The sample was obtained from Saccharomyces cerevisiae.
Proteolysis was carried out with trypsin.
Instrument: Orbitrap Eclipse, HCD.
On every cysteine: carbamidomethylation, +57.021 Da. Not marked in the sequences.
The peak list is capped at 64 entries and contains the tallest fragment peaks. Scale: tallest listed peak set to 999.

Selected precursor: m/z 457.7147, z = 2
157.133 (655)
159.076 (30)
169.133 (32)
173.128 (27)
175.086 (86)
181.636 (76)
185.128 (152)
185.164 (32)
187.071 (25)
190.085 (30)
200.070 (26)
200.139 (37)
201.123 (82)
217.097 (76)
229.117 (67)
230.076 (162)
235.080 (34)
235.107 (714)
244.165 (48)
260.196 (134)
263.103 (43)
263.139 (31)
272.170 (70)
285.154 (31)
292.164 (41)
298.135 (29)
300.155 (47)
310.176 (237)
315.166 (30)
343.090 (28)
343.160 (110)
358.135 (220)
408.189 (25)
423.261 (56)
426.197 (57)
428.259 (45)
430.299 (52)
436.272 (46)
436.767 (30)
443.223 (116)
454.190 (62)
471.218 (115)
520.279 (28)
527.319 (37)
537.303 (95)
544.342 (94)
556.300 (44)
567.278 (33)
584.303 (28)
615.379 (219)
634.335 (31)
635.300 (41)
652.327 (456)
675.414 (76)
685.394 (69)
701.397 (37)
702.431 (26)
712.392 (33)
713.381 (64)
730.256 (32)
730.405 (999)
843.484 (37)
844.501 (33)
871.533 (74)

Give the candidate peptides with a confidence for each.
DFDNIYK, 0.95

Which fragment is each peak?
310.176,y2
423.261,y3
537.303,y4
652.327,y5
263.103,b2
292.164,y2-H2O
520.279,y4-NH3
635.300,y5-NH3
235.107,a2
343.160,internal DNI

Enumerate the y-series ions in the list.
y2, y3, y4 and y5.